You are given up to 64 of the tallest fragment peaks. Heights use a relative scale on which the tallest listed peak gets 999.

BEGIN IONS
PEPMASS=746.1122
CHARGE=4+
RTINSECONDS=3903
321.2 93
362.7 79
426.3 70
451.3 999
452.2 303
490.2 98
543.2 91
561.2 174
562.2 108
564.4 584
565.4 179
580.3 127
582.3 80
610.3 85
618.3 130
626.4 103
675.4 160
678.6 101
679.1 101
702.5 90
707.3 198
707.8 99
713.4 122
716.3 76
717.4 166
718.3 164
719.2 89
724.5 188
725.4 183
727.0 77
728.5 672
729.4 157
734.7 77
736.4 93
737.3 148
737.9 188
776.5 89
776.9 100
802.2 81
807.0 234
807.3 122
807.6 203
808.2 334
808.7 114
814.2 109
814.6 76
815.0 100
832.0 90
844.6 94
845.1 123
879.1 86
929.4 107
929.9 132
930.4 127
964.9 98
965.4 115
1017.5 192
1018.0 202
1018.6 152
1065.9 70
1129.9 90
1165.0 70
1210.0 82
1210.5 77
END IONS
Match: SIM(+15.99)AAAGVPVVEGYHGEDQSDQC(+57.02)LK(+304.21)
Probability: 99%
Monoisotopic mass: 2980.4231 Da | Mass error: -1.1 ppm | Matched intensity: 32% | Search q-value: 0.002 | Neutral mass: 2980.420 Da
What each peak is: y3²⁺ 362.7, y1 451.3, y1+i 452.2, b5 490.2, b6-H2O 543.2, b6 561.2, y2 564.4, y2+i 565.4, b7 618.3, b8 717.4, y3 724.5, b21²⁺ 1065.9, b23²⁺ 1210.0

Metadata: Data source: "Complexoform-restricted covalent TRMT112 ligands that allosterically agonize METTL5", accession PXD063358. Species: Homo sapiens. Sample details: strain: Ramos; material: cells; extract: streptavidin enrichment of probe-labelled proteins (protein-directed ABPP); method: TMT multiplex, MS3, Orbitrap; multiplexed conditions: DMSO or competitors FWG-1A, FWG-1B, FWG-2A, FWG-2B (50 µM, 3 h) followed by alkyne probes FWG-3A, FWG-3B, FWG-4A, FWG-4B (10 µM, 1 h); fraction: 04. Digestion: trypsin. Fragmentation by CID. Fragment masses are of low resolution, good to about 0.5 m/z.